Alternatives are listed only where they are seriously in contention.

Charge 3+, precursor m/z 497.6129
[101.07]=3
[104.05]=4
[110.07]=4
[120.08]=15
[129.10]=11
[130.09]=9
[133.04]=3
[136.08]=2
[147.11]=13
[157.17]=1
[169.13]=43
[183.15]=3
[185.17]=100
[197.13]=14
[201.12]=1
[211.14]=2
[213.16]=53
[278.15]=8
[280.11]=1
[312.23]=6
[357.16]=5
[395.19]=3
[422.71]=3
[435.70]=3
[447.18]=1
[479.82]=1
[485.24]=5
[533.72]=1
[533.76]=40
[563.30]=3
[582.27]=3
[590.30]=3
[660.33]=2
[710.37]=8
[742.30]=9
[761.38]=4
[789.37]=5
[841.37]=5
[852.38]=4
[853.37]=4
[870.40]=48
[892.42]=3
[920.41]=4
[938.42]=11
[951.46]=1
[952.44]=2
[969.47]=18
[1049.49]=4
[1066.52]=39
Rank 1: VLVIPVC(+57.02)FREMK (high, 99%)
Mods: carbamidomethylation on C7; Molecular formula: C68H115N17O16S2; Precursor error: +1.3 ppm; Intensity explained: 89%; Bonds covered: 9 of 11; From protein: Leucine-rich repeat and calponin homology domain-containing protein 1 (Lrch1, P62046); Protein positions: 235-246
Annotated peaks:
147.11,y1+
278.15,y2+
563.30,y4+
710.37,y5+
870.40,y6+
435.70,y6++
969.47,y7+
485.24,y7++
1066.52,y8+
533.76,y8++
590.30,y9++
213.16,b2+
312.23,b3+
129.10,y1-H2O+
130.09,y1-NH3+
852.38,y6-H2O+
853.37,y6-NH3+
951.46,y7-H2O+
952.44,y7-NH3+
1049.49,y8-NH3+
185.17,a2+
169.13,internal PV-CO
183.15,internal IP-CO
197.13,internal PV
211.14,internal IP
357.16,internal PVC(+57.02)
660.33,internal PVC(+57.02)FR
789.37,internal PVC(+57.02)FRE
104.05,immonium M
120.08,immonium F
133.04,immonium C(cam)

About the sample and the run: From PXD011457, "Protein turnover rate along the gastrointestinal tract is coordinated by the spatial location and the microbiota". Derived from Mus musculus. Proteins were subjected to digestion with trypsin. The spectra were recorded with HCD fragmentation.